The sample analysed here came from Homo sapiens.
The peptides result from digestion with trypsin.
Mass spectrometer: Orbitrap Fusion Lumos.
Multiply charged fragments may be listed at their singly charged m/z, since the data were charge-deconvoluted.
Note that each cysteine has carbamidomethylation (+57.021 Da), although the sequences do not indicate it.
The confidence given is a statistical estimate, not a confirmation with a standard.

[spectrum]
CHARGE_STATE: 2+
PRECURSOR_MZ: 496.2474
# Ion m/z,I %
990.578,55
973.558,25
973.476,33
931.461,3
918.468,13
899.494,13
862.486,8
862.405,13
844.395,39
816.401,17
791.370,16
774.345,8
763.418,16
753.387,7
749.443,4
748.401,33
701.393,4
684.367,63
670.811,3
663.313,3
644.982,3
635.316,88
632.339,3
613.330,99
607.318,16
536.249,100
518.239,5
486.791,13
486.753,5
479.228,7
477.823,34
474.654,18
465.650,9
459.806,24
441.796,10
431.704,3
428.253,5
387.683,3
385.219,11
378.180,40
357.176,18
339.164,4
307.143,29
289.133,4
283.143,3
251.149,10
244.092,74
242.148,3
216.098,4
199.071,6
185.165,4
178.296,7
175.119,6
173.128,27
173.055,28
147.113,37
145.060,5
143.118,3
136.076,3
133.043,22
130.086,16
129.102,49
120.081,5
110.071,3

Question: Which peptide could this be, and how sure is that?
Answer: DGALVGTACK (almost certain)

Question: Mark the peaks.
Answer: 129.102 y1-18, 130.086 y1-17, 133.043 immonium C(cam), 145.060 a2, 147.113 y1, 173.055 b2, 216.098 a3, 242.148 internal-GAL, 244.092 b3, 289.133 y2-18, 307.143 y2, 339.164 b4-18, 357.176 b4, 378.180 y3, 479.228 y4, 518.239 y5-18, 536.249 y5, 635.316 y6, 748.401 y7